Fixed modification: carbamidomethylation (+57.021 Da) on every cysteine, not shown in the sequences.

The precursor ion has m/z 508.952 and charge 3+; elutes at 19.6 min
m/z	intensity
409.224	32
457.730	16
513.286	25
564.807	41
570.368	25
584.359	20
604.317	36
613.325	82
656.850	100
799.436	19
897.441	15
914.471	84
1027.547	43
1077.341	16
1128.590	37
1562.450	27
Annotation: y5 570.37, y7 799.44, y8 914.47, y8(2+) 457.73, y9 1027.55, y10 1128.59, y10(2+) 564.81, y11(2+) 613.33, y12(2+) 656.85, y8-NH3 897.44, y11-H2O(2+) 604.32
Interpretation: LVSPTIDNDGKLPR
ID confidence: secure
Mods: none
Calculated monoisotopic mass: 1523.8308 Da
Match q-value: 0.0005
Protein: PEBP (Phosphatidylethanolamine-binding protein) family protein (At5g01300, Q9M042)
Protein positions: 8-21
Protein's organism: Arabidopsis thaliana
Order not shown by the fragments: L1-V2, N8-D9, G10-R14

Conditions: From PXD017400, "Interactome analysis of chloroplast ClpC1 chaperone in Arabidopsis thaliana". The specimen is from Arabidopsis thaliana. Experimental condition: material: rosette leaf, StrepTactin affinity eluate. Digestion of the proteins employed trypsin. Instrument: Q Exactive.